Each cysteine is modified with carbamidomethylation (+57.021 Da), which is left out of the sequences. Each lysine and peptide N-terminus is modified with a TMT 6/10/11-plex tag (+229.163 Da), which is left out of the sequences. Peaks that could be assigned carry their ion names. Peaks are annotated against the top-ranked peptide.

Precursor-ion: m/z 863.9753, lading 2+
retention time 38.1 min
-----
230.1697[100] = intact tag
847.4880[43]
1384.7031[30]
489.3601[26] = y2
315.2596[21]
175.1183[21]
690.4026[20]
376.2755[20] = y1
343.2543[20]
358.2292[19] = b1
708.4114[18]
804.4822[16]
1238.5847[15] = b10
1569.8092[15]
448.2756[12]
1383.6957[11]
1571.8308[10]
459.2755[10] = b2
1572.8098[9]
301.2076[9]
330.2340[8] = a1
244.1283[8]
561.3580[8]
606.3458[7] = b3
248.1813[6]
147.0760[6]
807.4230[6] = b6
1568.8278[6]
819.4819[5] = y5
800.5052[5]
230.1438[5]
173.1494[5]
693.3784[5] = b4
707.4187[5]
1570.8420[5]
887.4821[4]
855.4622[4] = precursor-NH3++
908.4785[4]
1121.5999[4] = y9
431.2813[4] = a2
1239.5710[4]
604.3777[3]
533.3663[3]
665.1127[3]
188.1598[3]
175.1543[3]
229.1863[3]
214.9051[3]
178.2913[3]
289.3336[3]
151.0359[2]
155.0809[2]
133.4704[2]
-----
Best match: QTFSGGTSQDIK (almost certain)
Mods: only the fixed ones
Formula: C69[13C]8H125N17[15N]2O25
Precursor error: +3.3 ppm
Share of listed intensity explained: 39%
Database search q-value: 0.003
From protein: Thyroid hormone receptor-associated protein 3 (Thrap3, Q569Z6)
Observed mass: 1725.936 Da
Cleavage: one end was not made by the enzyme
Order not fixed by the main ion series: S8-D10

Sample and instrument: The study covers Homo sapiens and Mus musculus. Recorded for this sample: method: TMT isobaric labelling, high pH reversed-phase fractionation, nanoLC-MS/MS DDA; fraction: fraction 11. Protease for the digest: trypsin. Note that fragmentation was by HCD.